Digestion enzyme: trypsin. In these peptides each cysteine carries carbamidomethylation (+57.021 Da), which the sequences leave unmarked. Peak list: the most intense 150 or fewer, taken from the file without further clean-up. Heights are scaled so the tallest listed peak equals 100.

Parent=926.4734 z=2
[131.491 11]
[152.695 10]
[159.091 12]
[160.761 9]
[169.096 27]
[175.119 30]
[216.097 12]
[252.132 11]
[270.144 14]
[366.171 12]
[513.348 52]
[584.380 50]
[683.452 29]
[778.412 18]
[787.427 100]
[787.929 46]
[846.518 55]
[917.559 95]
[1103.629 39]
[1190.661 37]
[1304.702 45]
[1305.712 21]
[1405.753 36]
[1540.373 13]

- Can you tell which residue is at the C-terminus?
  R, arginine.

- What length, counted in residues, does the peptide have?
  Length: 16 residues.

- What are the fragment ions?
  787.43 y14(2+), 917.56 y8, 846.52 y7, 513.35 y4, 584.38 y5, 787.93 y14(2+)+i, 1304.70 y11, 1103.63 y9, 1190.66 y10, 1405.75 y12, 175.12 y1, 683.45 y6, 169.10 internal PA, 1305.71 y11+i, 778.41 y14-H2O(2+), 270.14 internal PAT, 159.09 imm. W, 216.10 internal TN, 252.13 internal PAT-H2O

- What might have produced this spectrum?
  YDPATNSWAYVAPLKR
Match probability: 99%

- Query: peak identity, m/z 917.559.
  The m/z 917.559 peak is y8, meaning the last 8 residues (AYVAPLKR), charge 1+.

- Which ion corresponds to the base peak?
  mz=787.427; ion=y14(2+); description=the last 14 residues (PATNSWAYVAPLKR), charge 2+